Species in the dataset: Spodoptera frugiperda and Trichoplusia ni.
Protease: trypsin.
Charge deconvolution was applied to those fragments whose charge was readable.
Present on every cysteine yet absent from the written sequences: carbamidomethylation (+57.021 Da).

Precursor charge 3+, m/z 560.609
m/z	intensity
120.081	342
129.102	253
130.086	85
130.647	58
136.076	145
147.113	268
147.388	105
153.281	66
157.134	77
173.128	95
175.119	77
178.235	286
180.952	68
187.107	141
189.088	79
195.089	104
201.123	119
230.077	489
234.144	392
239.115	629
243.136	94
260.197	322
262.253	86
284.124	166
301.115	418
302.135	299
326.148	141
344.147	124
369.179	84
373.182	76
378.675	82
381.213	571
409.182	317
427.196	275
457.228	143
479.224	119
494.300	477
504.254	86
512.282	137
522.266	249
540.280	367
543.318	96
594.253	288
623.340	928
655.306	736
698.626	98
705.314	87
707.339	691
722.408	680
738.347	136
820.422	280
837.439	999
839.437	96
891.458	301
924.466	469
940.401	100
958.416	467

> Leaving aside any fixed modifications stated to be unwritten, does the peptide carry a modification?
No, there is none to report.

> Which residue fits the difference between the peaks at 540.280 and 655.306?
Spacing 115.026 -> aspartate (D), residue mass 115.027.

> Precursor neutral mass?
Neutral mass = 3 × (m/z − 1.00728) = 1678.805 Da.

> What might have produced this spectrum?
#1 THSTIDTSDVELFSK: 99%

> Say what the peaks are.
Imm-F = 120.081; y1-H2O = 129.102; y1-NH3 = 130.086; y1 = 147.113; int ST = 189.088; y2 = 234.144; b2 = 239.115; int EL = 243.136; int SDV-H2O = 284.124; int SDV = 302.135; b3 = 326.148; int DVE = 344.147; b7++ = 378.675; y3 = 381.213; b4-H2O = 409.182; b4 = 427.196; int DVEL = 457.228; y4 = 494.300; y9-H2O++ = 504.254; a5 = 512.282; b5-H2O = 522.266; b5 = 540.280; y5 = 623.340; b6 = 655.306; y6 = 722.408; b7-H2O = 738.347; y7-NH3 = 820.422; y7 = 837.439; y8 = 924.466; b9-H2O = 940.401; b9 = 958.416

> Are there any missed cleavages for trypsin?
The peptide contains none.

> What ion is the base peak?
The peak at m/z 837.439 comes from y7, that is, the last 7 residues (DVELFSK), charge 1+.